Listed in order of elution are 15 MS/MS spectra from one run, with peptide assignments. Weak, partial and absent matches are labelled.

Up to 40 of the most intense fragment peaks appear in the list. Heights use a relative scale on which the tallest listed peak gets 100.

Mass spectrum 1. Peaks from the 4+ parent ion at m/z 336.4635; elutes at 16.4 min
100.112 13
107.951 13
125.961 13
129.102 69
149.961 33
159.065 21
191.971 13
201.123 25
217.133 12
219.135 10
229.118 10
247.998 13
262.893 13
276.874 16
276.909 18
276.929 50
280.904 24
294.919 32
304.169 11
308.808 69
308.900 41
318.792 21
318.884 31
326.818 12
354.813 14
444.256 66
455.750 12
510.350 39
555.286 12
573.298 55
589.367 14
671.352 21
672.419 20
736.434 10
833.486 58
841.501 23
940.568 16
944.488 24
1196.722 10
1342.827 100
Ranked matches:
#1 PRKKPFSVKQK (0.99)
Formula: C62H107N19O14
Monoisotopic mass: 1341.8245 Da
Cleavages seen: 6 of 10
Species: Homo sapiens
Interpreted peaks: 589.367 y5; 736.434 y6; 833.486 y7; 510.350 b4; 841.501 b7; 940.568 b8; 1196.722 b10; 129.102 y1-H2O; 1342.827 precursor

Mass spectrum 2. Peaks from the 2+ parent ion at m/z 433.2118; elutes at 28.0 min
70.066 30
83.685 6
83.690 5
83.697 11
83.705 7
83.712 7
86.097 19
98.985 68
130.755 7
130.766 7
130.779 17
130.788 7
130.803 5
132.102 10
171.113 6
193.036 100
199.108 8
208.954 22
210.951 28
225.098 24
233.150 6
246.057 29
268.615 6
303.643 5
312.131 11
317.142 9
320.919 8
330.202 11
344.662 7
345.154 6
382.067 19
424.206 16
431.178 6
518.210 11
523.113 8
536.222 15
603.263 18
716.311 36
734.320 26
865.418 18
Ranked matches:
#1 SHSHSPTL (0.99)
Formula: C36H56N12O13
Monoisotopic mass: 864.4090 Da
Cleavages seen: 5 of 7
Species: Homo sapiens
Interpreted peaks: 132.102 y1; 233.150 y2; 330.202 y3; 225.098 b2; 312.131 b3; 536.222 b5; 268.615 b5++; 317.142 b6++; 734.320 b7; 431.178 b4-H2O; 518.210 b5-H2O; 716.311 b7-H2O; 424.206 precursor-H2O++; 865.418 precursor; 70.066 immonium P; 86.097 immonium L/I

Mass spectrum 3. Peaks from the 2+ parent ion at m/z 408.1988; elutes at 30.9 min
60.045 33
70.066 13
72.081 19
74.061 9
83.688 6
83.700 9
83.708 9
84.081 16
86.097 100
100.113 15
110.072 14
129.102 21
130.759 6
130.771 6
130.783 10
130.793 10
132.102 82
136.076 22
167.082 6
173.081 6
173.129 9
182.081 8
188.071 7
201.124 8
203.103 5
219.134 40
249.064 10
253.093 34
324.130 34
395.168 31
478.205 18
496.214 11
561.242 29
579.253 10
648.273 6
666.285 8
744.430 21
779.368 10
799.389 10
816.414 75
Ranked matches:
#1 DHAATTSL (0.99)
Formula: C33H54N10O14
Monoisotopic mass: 814.3821 Da
Cleavages seen: 6 of 7
Species: Homo sapiens
Interpreted peaks: 132.102 y1; 219.134 y2; 253.093 b2; 324.130 b3; 395.168 b4; 496.214 b5; 201.124 y2-H2O; 478.205 b5-H2O; 579.253 b6-H2O; 666.285 b7-H2O; 203.103 int TT; 60.045 immonium S; 74.061 immonium T; 86.097 immonium L/I; 110.072 immonium H

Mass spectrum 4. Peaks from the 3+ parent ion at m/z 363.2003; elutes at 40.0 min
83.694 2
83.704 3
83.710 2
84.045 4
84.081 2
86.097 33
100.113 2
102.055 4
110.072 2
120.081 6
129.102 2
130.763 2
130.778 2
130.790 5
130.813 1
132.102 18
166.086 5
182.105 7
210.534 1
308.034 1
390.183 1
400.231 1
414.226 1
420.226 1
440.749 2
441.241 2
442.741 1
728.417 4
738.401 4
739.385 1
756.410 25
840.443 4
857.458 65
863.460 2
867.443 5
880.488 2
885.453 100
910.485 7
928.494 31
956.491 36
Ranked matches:
#1 ERSRLNEAL (0.90)
Formula: C44H78N16O16
Monoisotopic mass: 1086.5782 Da
Cleavages seen: 3 of 8
Species: Homo sapiens
Interpreted peaks: 132.102 y1; 756.410 b6; 885.453 b7; 956.491 b8; 738.401 b6-H2O; 739.385 b6-NH3; 867.443 b7-H2O; 102.055 a1; 728.417 a6; 857.458 a7; 928.494 a8; 84.045 immonium E-H2O; 86.097 immonium L/I

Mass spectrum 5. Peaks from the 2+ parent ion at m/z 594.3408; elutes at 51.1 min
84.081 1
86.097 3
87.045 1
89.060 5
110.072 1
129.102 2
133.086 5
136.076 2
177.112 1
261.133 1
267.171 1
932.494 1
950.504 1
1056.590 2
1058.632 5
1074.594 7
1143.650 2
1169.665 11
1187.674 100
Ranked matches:
#1 ERERLVTTAL (0.60)
Interpreted peaks: 1058.632 y9; 1056.590 b9; 1187.674 precursor; 86.097 immonium L/I

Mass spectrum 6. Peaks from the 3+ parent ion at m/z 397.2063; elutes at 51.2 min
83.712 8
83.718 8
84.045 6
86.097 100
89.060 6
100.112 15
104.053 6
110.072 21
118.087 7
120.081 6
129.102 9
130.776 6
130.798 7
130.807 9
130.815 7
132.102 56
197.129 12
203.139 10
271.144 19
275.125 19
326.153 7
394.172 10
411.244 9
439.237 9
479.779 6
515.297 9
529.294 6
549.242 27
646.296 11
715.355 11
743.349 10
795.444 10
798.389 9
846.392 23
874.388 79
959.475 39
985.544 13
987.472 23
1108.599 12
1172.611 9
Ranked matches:
#1 HHHHPPMIAL (0.99)
Formula: C54H80N18O11S
Monoisotopic mass: 1188.5975 Da
Cleavages seen: 7 of 9
Species: Homo sapiens
Interpreted peaks: 132.102 y1; 203.139 y2; 275.125 b2; 549.242 b4; 646.296 b5; 743.349 b6; 874.388 b7; 987.472 b8; 394.172 b3-H2O; 715.355 a6; 846.392 a7; 959.475 a8; 326.153 int PPM; 439.237 int PPMI; 86.097 immonium L/I; 104.053 immonium M; 110.072 immonium H

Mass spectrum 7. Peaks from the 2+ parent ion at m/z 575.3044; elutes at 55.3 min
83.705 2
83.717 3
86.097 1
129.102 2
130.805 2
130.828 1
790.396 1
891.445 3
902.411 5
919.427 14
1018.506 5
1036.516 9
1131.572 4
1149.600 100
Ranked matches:
#1 RRDSFQEVL (0.90)
Formula: C49H80N16O16
Monoisotopic mass: 1148.5938 Da
Cleavages seen: 3 of 8
Species: Homo sapiens
Interpreted peaks: 790.396 b6; 919.427 b7; 1018.506 b8; 902.411 b7-NH3; 891.445 a7; 1149.600 precursor; 86.097 immonium L/I

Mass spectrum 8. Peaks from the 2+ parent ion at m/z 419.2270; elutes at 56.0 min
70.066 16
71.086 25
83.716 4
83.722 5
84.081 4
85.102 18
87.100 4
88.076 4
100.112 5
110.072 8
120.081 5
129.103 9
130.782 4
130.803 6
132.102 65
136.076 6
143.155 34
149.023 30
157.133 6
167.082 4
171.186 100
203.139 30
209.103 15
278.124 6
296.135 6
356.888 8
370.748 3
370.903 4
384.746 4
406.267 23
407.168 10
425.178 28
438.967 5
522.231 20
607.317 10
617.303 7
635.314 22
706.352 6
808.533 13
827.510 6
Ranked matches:
#1 AHSEPLAL (0.99)
Formula: C37H60N10O12
Monoisotopic mass: 836.4392 Da
Cleavages seen: 6 of 7
Species: Homo sapiens
Interpreted peaks: 132.102 y1; 203.139 y2; 209.103 b2; 296.135 b3; 425.178 b4; 522.231 b5; 635.314 b6; 706.352 b7; 278.124 b3-H2O; 407.168 b4-H2O; 617.303 b6-H2O; 607.317 a6; 70.066 immonium P; 110.072 immonium H

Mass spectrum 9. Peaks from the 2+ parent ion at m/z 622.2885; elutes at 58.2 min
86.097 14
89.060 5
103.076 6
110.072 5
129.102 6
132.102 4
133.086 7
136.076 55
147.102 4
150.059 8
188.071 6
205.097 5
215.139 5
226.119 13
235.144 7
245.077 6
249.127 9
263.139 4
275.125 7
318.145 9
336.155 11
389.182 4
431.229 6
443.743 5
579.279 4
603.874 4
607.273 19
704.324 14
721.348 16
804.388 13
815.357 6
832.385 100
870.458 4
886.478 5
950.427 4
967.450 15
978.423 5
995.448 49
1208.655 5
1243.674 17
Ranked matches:
#1 HHANFPQYVM (0.99)
Formula: C57H78N16O14S
Monoisotopic mass: 1242.5604 Da
Cleavages seen: 6 of 9
Species: Homo sapiens
Interpreted peaks: 150.059 y1; 249.127 y2; 275.125 b2; 607.273 b5; 704.324 b6; 832.385 b7; 995.448 b8; 815.357 b7-NH3; 978.423 b8-NH3; 579.279 a5; 804.388 a7; 967.450 a8; 226.119 int PQ; 235.144 int YV-CO; 263.139 int YV; 389.182 int PQY; 110.072 immonium H; 136.076 immonium Y

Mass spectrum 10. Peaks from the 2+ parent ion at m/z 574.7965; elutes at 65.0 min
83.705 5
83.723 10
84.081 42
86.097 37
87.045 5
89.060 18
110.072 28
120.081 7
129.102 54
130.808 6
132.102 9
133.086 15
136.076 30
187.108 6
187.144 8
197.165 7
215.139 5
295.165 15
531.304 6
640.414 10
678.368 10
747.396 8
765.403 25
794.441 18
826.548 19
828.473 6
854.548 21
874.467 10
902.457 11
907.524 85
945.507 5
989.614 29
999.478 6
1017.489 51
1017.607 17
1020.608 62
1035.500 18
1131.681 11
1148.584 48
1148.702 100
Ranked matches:
#1 NRFIFSHDL (0.99)
Formula: C53H77N15O14
Monoisotopic mass: 1147.5774 Da
Cleavages seen: 5 of 8
Species: Homo sapiens
Interpreted peaks: 132.102 y1; 531.304 b4; 678.368 b5; 765.403 b6; 902.457 b7; 1017.489 b8; 747.396 b6-H2O; 999.478 b8-H2O; 874.467 a7; 1148.584 precursor; 86.097 immonium L/I; 110.072 immonium H; 120.081 immonium F

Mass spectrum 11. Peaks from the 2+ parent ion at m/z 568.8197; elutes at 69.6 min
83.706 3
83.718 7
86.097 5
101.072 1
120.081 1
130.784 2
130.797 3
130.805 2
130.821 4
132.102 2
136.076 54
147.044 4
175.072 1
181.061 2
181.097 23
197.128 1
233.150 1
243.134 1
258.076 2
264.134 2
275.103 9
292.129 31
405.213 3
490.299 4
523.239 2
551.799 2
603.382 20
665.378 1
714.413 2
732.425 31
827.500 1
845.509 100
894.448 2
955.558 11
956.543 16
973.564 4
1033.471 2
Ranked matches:
#1 YQLELRTTL (0.99)
Formula: C51H85N13O16
Monoisotopic mass: 1135.6237 Da
Cleavages seen: 7 of 8
Species: Homo sapiens
Interpreted peaks: 132.102 y1; 233.150 y2; 490.299 y4; 603.382 y5; 732.425 y6; 845.509 y7; 973.564 y8; 292.129 b2; 405.213 b3; 714.413 y6-H2O; 827.500 y7-H2O; 955.558 y8-H2O; 956.543 y8-NH3; 275.103 b2-NH3; 264.134 a2; 243.134 int LE; 86.097 immonium L/I; 101.072 immonium Q; 136.076 immonium Y

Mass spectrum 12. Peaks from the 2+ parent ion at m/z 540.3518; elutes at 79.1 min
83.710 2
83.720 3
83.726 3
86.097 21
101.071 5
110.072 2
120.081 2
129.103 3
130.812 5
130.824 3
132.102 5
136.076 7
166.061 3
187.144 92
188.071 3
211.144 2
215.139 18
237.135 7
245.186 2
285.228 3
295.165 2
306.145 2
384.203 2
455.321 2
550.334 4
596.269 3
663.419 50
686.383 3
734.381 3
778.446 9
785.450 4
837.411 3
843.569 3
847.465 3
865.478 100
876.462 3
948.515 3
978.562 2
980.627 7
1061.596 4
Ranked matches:
#1 VHFIKPLLL (0.90)
Formula: C55H90N12O10
Monoisotopic mass: 1078.6903 Da
Cleavages seen: 6 of 8
Species: Homo sapiens
Interpreted peaks: 132.102 y1; 245.186 y2; 455.321 y4; 843.569 y7; 980.627 y8; 237.135 b2; 384.203 b3; 86.097 immonium L/I; 110.072 immonium H; 120.081 immonium F
Likely co-fragmented peptide: TLSDLRVYL (2+, m/z 540.31): 215.139 b2; 295.165 y2; 550.334 y4; 663.419 y5; 686.383 b6; 778.446 y6; 785.450 b7; 865.478 y7; 948.515 b8; 978.562 y8

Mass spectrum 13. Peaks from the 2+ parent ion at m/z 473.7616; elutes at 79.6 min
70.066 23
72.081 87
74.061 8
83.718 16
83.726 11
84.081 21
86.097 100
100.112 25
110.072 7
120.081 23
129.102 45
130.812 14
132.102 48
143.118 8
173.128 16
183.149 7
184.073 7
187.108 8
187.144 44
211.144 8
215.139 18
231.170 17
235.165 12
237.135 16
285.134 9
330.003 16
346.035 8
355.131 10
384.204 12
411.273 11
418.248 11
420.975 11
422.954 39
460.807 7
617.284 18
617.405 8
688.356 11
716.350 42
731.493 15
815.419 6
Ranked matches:
#1 FHAGFGVVL (0.99)
Formula: C47H67N11O10
Monoisotopic mass: 945.5072 Da
Cleavages seen: 4 of 8
Species: Homo sapiens
Interpreted peaks: 132.102 y1; 231.170 y2; 285.134 b2; 617.284 b6; 716.350 b7; 815.419 b8; 688.356 a7; 72.081 immonium V; 86.097 immonium L/I; 110.072 immonium H; 120.081 immonium F

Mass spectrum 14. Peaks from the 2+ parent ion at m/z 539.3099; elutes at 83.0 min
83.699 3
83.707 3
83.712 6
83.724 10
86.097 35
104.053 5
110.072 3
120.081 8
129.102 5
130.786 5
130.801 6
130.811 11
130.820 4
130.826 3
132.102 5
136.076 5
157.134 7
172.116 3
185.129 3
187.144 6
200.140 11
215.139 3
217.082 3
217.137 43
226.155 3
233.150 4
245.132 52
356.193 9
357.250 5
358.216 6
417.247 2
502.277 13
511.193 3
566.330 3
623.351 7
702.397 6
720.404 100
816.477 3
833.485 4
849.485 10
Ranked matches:
#1 MLLPGPLHSL (0.99)
Formula: C50H84N12O12S
Monoisotopic mass: 1076.6052 Da
Cleavages seen: 6 of 9
Species: Homo sapiens
Interpreted peaks: 132.102 y1; 356.193 y3; 566.330 y5; 623.351 y6; 720.404 y7; 833.485 y8; 417.247 y8++; 245.132 b2; 358.216 b3; 702.397 y7-H2O; 217.137 a2; 502.277 int PGPLH; 86.097 immonium L/I; 104.053 immonium M; 110.072 immonium H

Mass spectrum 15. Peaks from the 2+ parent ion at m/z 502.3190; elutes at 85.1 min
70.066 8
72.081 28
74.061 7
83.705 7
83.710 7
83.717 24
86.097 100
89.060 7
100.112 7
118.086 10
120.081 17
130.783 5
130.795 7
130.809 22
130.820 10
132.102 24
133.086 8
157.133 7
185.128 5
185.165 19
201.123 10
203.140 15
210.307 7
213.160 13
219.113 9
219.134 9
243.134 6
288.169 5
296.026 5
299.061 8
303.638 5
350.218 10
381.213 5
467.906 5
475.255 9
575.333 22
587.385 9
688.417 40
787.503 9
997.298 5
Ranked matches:
#1 VHLPQIIAL (0.98)
Formula: C48H82N12O11
Monoisotopic mass: 1002.6226 Da
Cleavages seen: 5 of 8
Species: Homo sapiens
Interpreted peaks: 132.102 y1; 203.140 y2; 350.218 b3; 575.333 b5; 288.169 b5++; 688.417 b6; 185.128 y2-H2O; 70.066 immonium P; 72.081 immonium V; 86.097 immonium L/I

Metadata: This one is from Homo sapiens. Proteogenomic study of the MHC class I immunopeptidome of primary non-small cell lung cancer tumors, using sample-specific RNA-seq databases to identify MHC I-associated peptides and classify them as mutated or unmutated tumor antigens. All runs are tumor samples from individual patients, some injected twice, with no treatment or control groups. Frozen tumor tissue homogenized in CHAPS lysis buffer; MHC I complexes immunoprecipitated with W6/32 antibody beads, acid-eluted, peptides desalted on C18 stage tips; label-free nanoLC-MS/MS (C18, positive mode) on Q Exactive HF or Orbitrap Exploris 480. Conditions of this sample: material: lung tumor tissue; clinical group: non-small cell lung carcinoma; extract: MHC class I immunoprecipitation (W6/32), eluted peptides. Prep note: protease digestion skipped.